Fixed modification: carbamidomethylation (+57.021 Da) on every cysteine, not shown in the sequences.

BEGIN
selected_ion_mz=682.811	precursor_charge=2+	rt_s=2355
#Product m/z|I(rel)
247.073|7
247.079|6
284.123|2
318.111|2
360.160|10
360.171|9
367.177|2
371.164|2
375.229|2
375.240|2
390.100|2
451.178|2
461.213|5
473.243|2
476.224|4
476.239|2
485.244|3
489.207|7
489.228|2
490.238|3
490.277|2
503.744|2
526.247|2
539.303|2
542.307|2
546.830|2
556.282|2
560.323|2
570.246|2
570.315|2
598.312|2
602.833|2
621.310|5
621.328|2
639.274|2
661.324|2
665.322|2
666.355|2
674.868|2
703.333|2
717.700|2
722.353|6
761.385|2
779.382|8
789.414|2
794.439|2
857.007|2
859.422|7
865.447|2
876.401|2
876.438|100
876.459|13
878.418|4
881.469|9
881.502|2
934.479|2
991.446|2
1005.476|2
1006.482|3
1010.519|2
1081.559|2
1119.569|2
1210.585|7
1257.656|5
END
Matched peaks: y3 375.240 | y4 490.277 | y5 621.310 | y6 722.353 | y7 779.382 | y8 876.438 | y9 1005.476 | b2 247.073 | b3 360.160 | b4 489.207 | y4-NH3 473.243 | y8-NH3 859.422 | a4 461.213 | internal MD 247.079 | y9 13C 1006.482
Best match: MDLEPGTMDSLR (0.50) or MDLEPGTMDSIR (0.50)
The I/L forms fit the peaks equally well.

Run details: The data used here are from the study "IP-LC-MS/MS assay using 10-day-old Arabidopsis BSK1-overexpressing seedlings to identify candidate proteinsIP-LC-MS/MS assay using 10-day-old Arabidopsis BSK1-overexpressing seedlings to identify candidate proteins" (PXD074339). The specimen is from Arabidopsis thaliana. Recorded for this sample: material: seedlings; time: 10 days; extract: anti-GFP immunoprecipitation. Peptides were produced with trypsin as the protease. Mass spectrometer timsTOF Pro, fragmentation CID.